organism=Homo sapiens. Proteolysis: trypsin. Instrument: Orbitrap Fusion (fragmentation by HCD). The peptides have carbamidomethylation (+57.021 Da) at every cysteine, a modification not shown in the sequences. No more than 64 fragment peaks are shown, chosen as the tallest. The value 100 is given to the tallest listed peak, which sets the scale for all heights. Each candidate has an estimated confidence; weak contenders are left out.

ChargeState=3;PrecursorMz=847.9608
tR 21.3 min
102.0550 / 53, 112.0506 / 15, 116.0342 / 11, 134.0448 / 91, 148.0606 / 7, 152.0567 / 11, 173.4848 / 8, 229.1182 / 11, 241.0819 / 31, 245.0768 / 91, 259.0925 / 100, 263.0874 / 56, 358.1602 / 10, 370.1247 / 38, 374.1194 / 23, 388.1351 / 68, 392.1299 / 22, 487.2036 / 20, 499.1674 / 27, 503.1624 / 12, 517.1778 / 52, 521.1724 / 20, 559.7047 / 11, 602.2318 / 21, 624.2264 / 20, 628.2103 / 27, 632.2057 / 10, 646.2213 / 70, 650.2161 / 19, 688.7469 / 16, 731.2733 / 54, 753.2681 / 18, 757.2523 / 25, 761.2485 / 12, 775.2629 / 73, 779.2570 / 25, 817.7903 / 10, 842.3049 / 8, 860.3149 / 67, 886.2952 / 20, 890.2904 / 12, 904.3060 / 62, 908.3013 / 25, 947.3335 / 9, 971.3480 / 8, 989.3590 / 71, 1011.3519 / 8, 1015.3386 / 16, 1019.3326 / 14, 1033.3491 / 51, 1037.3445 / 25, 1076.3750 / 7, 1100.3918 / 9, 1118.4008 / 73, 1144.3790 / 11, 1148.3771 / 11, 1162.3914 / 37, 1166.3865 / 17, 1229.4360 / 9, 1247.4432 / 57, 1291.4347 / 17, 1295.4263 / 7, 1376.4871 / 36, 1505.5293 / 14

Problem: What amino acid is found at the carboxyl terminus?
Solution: D (aspartate).

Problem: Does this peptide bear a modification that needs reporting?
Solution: None.

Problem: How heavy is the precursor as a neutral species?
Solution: Taking the proton mass 1.00728 off the m/z and then multiplying by 3 gives 2540.861 Da.

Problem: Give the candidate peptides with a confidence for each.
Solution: VEEEDEEEEEEEEEEEEEED (99%)

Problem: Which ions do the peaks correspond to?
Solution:
259.0925  int. EE
245.0768  y2-H2O
134.0448  y1
1118.4008  b9
989.3590  b8
388.1351  int. EEE
860.3149  b7
1247.4432  b10
263.0874  y2
731.2733  b6
102.0550  imm E
517.1778  int. EEEE
370.1247  int. EEE-H2O
1376.4871  b11
241.0819  int. EE-H2O
779.2570  y6
1037.3445  y8
908.3013  y7
374.1194  y3-H2O
392.1299  y3
602.2318  b5
521.1724  y4
487.2036  b4
650.2161  y5
1166.3865  y9
1505.5293  b12
1019.3326  y8-H2O
761.2485  y6-H2O
890.2904  y7-H2O
503.1624  y4-H2O
1148.3771  y9-H2O
229.1182  b2
116.0342  y1-H2O
358.1602  b3
632.2057  y5-H2O
1100.3918  b9-H2O
1229.4360  b10-H2O
842.3049  b7-H2O
971.3480  b8-H2O
1295.4263  y10

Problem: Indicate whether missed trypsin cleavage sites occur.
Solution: Zero missed sites.

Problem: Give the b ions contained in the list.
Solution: b2, b3, b4, b5, b6, b7, b8, b9, b10, b11 and b12.